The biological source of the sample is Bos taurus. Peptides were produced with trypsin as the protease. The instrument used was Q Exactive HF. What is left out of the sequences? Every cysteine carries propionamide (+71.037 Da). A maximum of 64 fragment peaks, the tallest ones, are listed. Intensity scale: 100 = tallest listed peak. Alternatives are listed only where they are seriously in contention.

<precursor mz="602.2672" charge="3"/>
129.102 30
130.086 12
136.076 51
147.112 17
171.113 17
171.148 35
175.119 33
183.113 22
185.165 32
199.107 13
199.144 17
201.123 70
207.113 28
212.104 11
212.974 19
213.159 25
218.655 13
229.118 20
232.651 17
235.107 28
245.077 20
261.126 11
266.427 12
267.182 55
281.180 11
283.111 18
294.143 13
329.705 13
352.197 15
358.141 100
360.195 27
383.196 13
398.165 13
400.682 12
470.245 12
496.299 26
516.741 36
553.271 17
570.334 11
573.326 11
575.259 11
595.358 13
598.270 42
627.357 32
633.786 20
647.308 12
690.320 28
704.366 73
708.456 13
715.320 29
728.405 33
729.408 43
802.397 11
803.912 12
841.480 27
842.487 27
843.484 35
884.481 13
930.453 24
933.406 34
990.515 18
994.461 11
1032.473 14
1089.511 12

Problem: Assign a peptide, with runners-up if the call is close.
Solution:
  EVM[Oxidation]YAYVDQHDFSGK | secure

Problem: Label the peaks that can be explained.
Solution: y1-H2O = 129.102, y1-NH3 = 130.086, imm(Y) = 136.076, y1 = 147.112, a2 = 201.123, b2 = 229.118, b3-H2O = 358.141, y9(2+) = 516.741, y10(2+) = 598.270, y11(2+) = 633.786, y6 = 690.320, y12(2+) = 715.320, y8 = 933.406, y9 = 1032.473
Likely co-fragmented peptide: VLM[Oxidation]LTGVQPAR (2+, m/z 600.84): y1 = 175.119, b2 = 213.159, b3 = 360.195, y5 = 570.334, y6 = 627.357, y7 = 728.405